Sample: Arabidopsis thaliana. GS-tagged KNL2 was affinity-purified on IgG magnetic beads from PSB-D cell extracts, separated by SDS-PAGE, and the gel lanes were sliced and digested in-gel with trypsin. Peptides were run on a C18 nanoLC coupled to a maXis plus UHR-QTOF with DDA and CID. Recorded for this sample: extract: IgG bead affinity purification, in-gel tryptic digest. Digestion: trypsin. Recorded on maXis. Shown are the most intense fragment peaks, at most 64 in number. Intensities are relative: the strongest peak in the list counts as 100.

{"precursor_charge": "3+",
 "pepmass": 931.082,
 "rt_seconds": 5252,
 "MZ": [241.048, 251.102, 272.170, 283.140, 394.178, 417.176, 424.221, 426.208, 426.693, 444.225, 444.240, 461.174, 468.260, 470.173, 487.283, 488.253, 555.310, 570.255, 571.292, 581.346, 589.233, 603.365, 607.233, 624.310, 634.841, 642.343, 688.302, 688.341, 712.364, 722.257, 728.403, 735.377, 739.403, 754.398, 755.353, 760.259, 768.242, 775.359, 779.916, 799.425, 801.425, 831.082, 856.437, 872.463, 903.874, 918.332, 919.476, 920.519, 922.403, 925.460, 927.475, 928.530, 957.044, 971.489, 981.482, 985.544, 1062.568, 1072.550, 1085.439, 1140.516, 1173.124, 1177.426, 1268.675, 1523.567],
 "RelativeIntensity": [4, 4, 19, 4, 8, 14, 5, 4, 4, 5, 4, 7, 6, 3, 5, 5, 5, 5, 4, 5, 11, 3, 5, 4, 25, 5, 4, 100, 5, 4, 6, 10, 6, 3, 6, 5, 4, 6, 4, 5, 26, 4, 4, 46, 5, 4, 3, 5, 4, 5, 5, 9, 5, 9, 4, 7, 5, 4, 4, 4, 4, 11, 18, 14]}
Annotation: 251.102 internal-YS; 272.170 y2; 417.176 internal-PFGD; 426.208 y4-H2O; 444.225 y4; 468.260 internal-PWLA; 581.346 internal-PWLAL; 589.233 b5-H2O; 607.233 b5; 634.841 y11^2; 688.341 y6; 722.257 b6; 801.425 y7; 872.463 y8; 985.544 y9; 1177.426 b9; 1268.675 y11; 1523.567 b12
Proposed sequence: DQESFDEYYSQMPWLALPFGDPR [probable, 90%]
Chemical formula: C128H175N29O40S; Monoisotopic mass: 2790.2272 Da; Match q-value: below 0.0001; Order taken from the database: D1-F5, E7-Y9, S10-M12, P13-W14, P18-F19, G20-D21, P22-R23